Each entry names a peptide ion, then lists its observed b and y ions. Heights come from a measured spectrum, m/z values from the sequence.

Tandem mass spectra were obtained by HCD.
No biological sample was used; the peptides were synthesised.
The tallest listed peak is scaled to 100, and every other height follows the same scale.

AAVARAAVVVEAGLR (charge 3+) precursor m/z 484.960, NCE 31
(908.568 8) "b10"
(842.509 3) "y8"
(809.499 61) "b9"
(743.441 20) "y7"
(710.431 88) "b8"
(691.417 12) "y14++"
(655.899 51) "y13++"
(644.373 76) "y6"
(611.362 31) "b7"
(606.365 22) "y12++"
(570.846 2) "y11++"
(545.304 100) "y5"
(540.325 4) "b6"
(469.288 8) "b5"
(454.787 2) "b10++"
(416.262 67) "y4"
(405.253 6) "b9++"
(355.719 9) "b8++"
(345.224 29) "y3"
(322.690 7) "y6++"
(306.185 9) "b7++"
(288.203 4) "y2"
(270.666 1) "b6++"
(242.150 4) "b3"
(175.119 18) "y1"
(143.081 11) "b2"

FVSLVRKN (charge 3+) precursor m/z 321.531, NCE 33
(716.441 29) "y6"
(629.409 24) "y5"
(516.325 100) "y4"
(417.257 83) "y3"
(408.259 3) "y7++"
(358.724 19) "y6++"
(334.176 3) "b3"
(315.208 10) "y5++"
(258.666 9) "y4++"
(247.144 6) "b2"
(209.132 2) "y3++"

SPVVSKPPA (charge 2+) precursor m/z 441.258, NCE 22
(697.424 46) "y7"
(695.409 3) "b7"
(598.356 85) "y6"
(499.287 71) "y5"
(470.261 6) "b5"
(412.255 11) "y4"
(397.742 60) "y8++"
(396.734 5) "b8++"
(383.229 29) "b4"
(349.216 12) "y7++"
(348.208 1) "b7++"
(284.160 100) "y3"
(187.108 5) "y2"
(185.092 34) "b2"

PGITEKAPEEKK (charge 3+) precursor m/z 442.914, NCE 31
(958.520 7) "y8"
(829.478 6) "y7"
(701.383 40) "y6"
(697.388 7) "b7"
(630.346 100) "y5"
(626.351 17) "b6"
(615.340 68) "y11++"
(586.830 10) "y10++"
(533.293 17) "y4"
(530.288 31) "y9++"
(498.256 24) "b5"
(415.243 11) "y7++"
(404.250 14) "y3"
(397.724 6) "b8++"
(369.213 7) "b4"
(351.195 25) "y6++"
(349.198 24) "b7++"
(315.676 61) "y5++"
(275.208 29) "y2"
(268.166 18) "b3"
(155.081 49) "b2"
(147.113 68) "y1"